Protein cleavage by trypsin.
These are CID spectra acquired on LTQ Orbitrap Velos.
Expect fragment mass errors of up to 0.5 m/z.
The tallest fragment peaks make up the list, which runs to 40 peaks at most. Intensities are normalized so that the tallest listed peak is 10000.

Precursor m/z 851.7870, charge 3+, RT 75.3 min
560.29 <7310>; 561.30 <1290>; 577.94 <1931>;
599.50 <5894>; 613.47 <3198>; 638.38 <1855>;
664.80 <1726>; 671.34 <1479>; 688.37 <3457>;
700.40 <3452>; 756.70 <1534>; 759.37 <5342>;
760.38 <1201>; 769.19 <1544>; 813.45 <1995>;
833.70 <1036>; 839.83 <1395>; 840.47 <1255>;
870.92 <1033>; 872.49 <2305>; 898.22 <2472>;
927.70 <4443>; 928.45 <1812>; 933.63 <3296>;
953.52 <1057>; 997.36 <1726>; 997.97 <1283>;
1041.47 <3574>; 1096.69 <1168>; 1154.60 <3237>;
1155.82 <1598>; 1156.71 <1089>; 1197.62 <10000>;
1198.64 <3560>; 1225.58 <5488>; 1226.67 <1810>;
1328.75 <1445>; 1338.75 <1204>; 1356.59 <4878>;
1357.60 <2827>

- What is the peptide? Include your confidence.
  1. IESEAAVLDIIAMPDILAQPTSQK (99%)

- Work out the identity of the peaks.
  1197.62 y11, 560.29 y5, 599.50 y11++, 1225.58 b12, 759.37 y7, 1356.59 b13, 927.70 y17++, 1041.47 b10, 1198.64 y11 13C, 688.37 y6, 700.40 y13++ or b7, 933.63 b18++, 1154.60 b11, 613.47 b12++, 1357.60 b13 13C, 898.22 b17++, 872.49 y8, 813.45 b8 or y15++, 577.94 b11++, 1226.67 b12 13C, 664.80 y12++, 997.36 b19++, 756.70 y14++, 671.34 y6-NH3, 1328.75 y12, 561.30 y5 13C, 760.38 y7 13C, 1096.69 b21++, 870.92 y16++

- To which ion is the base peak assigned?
  That peak, m/z 1197.62, is y11: the last 11 residues (PDILAQPTSQK), charge 1+.

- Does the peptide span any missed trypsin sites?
  No, none.

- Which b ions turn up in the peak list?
  b10, b11, b12, b13, b17, b18, b19 and b21.